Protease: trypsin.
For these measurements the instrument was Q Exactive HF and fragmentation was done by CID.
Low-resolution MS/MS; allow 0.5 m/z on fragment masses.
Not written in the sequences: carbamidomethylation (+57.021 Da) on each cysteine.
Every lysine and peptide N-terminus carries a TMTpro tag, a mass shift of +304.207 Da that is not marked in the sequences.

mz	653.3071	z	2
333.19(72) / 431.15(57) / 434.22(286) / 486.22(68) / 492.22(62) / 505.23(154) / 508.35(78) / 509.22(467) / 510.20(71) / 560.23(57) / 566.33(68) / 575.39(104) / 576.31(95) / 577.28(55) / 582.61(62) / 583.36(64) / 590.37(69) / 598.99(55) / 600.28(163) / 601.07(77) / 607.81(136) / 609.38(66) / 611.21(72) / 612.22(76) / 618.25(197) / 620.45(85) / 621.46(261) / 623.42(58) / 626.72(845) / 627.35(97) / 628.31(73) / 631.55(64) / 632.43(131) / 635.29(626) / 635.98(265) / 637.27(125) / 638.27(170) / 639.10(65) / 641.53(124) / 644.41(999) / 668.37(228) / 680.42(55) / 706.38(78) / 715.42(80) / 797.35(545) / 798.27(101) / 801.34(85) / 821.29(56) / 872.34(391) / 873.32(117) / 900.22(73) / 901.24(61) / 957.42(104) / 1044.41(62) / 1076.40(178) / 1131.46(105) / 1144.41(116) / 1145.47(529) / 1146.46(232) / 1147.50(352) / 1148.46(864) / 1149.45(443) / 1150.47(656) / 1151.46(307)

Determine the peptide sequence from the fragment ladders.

From precursor m/z 653.3071 and charge 2+, the neutral mass comes to 1304.600 Da.

y ions in order from the C-terminus, measured from water plus a proton (19.018):
y 509.22: +490.20 = a gap (residues unknown)
y 638.27: +129.05 = E
y 801.34: +163.07 = Y
y 872.34: +71.00 = A
From the final y ion to the whole peptide (MH+): 433.27 = E with the terminal +304.21

The b ions, taken from the N-terminus, build up from a proton (1.007):
b1 434.22: +433.21 = E with the terminal +304.21
b2 505.23: +71.01 = A
b3 668.37: +163.14 = Y
b4 797.35: +128.98 = E
b5 957.42: +160.07 = C(+57.02)
b6 1044.41: +86.99 = S
b7 1131.46: +87.05 = S
Delta (MH+ - H2O - last b): 156.14 = R

This spectrum was matched to EAYECSSR, which has a computed mass of 1304.599 Da.

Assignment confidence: near certain, 99%
Explained peaks: 434.22 = b1+, 492.22 = y4-NH3+, 505.23 = b2+, 509.22 = y4+, 510.20 = y4+ isotope, 638.27 = y5+, 639.10 = y5+ isotope, 644.41 = p-H2O++, 668.37 = b3+, 797.35 = b4+, 798.27 = b4+ isotope, 801.34 = y6+, 872.34 = y7+, 873.32 = y7+ isotope, 957.42 = b5+, 1044.41 = b6+, 1131.46 = b7+